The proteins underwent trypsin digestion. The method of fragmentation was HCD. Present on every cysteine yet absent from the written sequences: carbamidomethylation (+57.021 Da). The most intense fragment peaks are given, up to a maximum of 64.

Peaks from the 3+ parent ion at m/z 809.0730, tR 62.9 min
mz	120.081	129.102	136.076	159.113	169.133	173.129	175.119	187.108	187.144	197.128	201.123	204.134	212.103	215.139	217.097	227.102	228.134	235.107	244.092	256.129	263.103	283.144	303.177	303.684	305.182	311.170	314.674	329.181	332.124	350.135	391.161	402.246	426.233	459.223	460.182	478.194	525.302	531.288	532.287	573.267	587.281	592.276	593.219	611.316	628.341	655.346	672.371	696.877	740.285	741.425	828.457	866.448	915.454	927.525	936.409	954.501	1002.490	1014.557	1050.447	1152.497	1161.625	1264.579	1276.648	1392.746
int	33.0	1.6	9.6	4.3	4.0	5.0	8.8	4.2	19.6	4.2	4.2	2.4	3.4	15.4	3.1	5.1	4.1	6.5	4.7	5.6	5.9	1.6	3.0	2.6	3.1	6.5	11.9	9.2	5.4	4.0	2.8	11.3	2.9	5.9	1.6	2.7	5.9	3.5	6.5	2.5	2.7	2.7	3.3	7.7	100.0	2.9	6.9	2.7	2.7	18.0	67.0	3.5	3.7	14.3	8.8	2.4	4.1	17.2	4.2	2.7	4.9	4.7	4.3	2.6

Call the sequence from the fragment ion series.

The precursor sits at m/z 809.0730 with charge 3+, so the neutral mass is 2424.197 Da.

From the C-terminus, the y series, with water plus one proton (19.018) as its origin:
y1 175.119: +156.101 = R
y2 303.177: +128.058 = Q
y3 402.246: +99.069 = V
y4 531.288: +129.042 = E
y5 628.341: +97.053 = P
y6 741.425: +113.084 = L/I
y7 828.457: +87.032 = S
y8 927.525: +99.068 = V
y9 1014.557: +87.032 = S
y10 1161.625: +147.068 = F
y11 1276.648: +115.023 = D
The last y ion falls 1148.56 short of MH+, which corresponds to a gap, left open

Starting from a proton (1.007), the b series reads from the N-terminus:
b2 215.139: +214.132 = possibly L/I + T
b3 329.181: +114.042 = N
b4 426.233: +97.052 = P
b5 525.302: +99.069 = V
b6 672.371: +147.069 = F
b8 915.454: +243.083 = possibly D + Q, or E + N, or G + W
b9 1002.490: +87.036 = S
b11 1264.579: +262.089 = possibly D + F, or M + M

b 1002.490 plus y 1276.648 differs from the neutral mass plus two protons by 147.07 = F

Putting the steps together: [gap 214.132]NPVF[gap 243.083]SFDFSVSLPEVQR. This is not a full sequence. Mass does not tell L from I, so L stands for either.

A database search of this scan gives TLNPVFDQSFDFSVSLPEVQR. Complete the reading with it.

214.132 = TL (calculated 214.132)
243.083 = DQ (calculated 243.086)
The whole peptide comes to 2424.196 Da, against 2424.197 measured.

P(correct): 99%
Annotation: y5 628.341; y7 828.457; Imm-F 120.081; a2 187.144; y6 741.425; y9 1014.557; b2 215.139; y8 927.525; y5^2+ 314.674; y3 402.246; b3 329.181; y1 175.119; y5-NH3 611.316; b6 672.371; b3-H2O 311.170; internal SF 235.107; internal PVFD 459.223; internal FD 263.103; b5 525.302; internal SFD-H2O 332.124; internal PE 227.102; internal SL-CO 173.129; y10 1161.625; b11 1264.579; internal DQ 244.092; internal SV-CO 159.113; y11 1276.648; internal SV 187.108; b2-H2O 197.128; internal SL 201.123; b9 1002.490; internal LN 228.134; internal SFD 350.135; b8 915.454; y4 531.288; internal NP 212.103; internal SF-H2O 217.097; y2 303.177; b4 426.233; b6-NH3 655.346; internal FDQ 391.161; internal PVFDQ 587.281; internal FDQS 478.194